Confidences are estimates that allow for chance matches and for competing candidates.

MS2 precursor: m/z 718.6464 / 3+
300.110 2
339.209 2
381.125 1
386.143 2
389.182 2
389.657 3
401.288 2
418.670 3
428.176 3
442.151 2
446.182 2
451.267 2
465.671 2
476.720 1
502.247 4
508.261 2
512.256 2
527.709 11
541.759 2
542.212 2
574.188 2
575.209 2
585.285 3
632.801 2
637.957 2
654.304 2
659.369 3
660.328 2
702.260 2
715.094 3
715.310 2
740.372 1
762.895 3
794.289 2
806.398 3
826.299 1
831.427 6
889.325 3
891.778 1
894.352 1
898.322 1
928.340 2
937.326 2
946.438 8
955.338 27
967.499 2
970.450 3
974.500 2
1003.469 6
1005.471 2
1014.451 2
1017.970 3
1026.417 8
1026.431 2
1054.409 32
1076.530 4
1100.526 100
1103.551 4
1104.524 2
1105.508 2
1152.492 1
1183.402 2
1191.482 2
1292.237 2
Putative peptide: EC(+57.02)REYC(+57.02)GVPGDGDEELLR
Estimated probability: 99%
Elemental formula: C87H136N26O34S2 | Theoretical neutral mass: 2152.9154 Da | Intensity explained: 69% | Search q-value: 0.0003 | Source protein: Protein AMBP (AMBP, P02760) | Location: 332-349 | Measured neutral mass: 2152.917 Da | Order not shown by the fragments: E1-R3, E4-C6, G12-D13, L16-R18
Explained peaks:
300.110 2 ?
339.209 2 ?
381.125 1 internal YC(+57.02)G
386.143 2 ?
389.182 2 ?
389.657 3 ?
401.288 2 y3
418.670 3 ?
428.176 3 b3-H2O
442.151 2 ?
446.182 2 b3
451.267 2 ?
465.671 2 ?
476.720 1 ?
502.247 4 y9(2+)
508.261 2 ?
512.256 2 ?
527.709 11 b8(2+)
541.759 2 y10-H2O(2+)
542.212 2 ?
574.188 2 ?
575.209 2 ?
585.285 3 ?
632.801 2 ?
637.957 2 ?
654.304 2 ?
659.369 3 y5
660.328 2 ?
702.260 2 ?
715.094 3 ?
715.310 2 ?
740.372 1 ?
762.895 3 ?
794.289 2 ?
806.398 3 ?
826.299 1 ?
831.427 6 y7
889.325 3 ?
891.778 1 ?
894.352 1 ?
898.322 1 b6
928.340 2 ?
937.326 2 b7-H2O
946.438 8 y8
955.338 27 b7
967.499 2 ?
970.450 3 ?
974.500 2 ?
1003.469 6 y9
1005.471 2 ?
1014.451 2 ?
1017.970 3 ?
1026.417 8 a8
1026.431 2 ?
1054.409 32 b8
1076.530 4 ?
1100.526 100 y10
1103.551 4 ?
1104.524 2 ?
1105.508 2 ?
1152.492 1 ?
1183.402 2 ?
1191.482 2 ?
1292.237 2 ?

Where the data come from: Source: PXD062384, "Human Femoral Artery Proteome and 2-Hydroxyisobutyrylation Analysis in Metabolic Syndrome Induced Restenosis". Taxon: Homo sapiens. Enzyme: trypsin. Instrument of acquisition: timsTOF Pro. Note that fragments of known charge are reported as if singly charged.